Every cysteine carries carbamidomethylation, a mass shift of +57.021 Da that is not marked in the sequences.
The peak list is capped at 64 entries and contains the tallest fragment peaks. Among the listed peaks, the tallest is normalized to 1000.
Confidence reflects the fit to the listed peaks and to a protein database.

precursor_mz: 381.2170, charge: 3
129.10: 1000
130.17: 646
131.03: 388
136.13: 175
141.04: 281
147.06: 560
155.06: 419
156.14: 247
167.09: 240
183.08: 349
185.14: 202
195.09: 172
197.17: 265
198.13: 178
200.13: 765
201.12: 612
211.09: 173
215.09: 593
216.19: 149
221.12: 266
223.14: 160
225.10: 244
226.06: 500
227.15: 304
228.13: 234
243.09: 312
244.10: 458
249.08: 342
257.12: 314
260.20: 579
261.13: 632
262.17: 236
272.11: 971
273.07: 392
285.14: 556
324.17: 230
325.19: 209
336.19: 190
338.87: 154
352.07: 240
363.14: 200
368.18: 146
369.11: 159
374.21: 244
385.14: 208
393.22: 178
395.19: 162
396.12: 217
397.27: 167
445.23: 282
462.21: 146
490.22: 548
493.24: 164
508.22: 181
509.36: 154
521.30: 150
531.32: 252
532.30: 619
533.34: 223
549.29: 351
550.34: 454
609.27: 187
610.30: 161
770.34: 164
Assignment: LELQHFINK
Certainty: confident
Chemical formula: C53H84N14O14
Error: +0.0 ppm
Intensity explained: 17%
Bond coverage: 4 of 8
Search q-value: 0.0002
From protein: DNA polymerase I (Tery_0546, Q118S8)
Location: 286-294
Organism: Trichodesmium erythraeum
Neutral mass: 1140.629 Da
Order taken from the database: L1-H5
Matched peaks: 147.06 [y1] | 261.13 [y2] | 374.21 [y3] | 521.30 [y4] | 129.10 [y1-H2O] | 225.10 [b2-H2O] | 215.09 [a2]

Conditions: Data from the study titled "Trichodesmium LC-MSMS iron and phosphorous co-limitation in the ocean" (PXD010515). Material from Trichodesmium erythraeum IMS101 was analysed. Sample details: strain: IMS101. Protein digestion was performed with trypsin. Instrument = Orbitrap Fusion. Expect fragment mass errors of up to 0.5 m/z.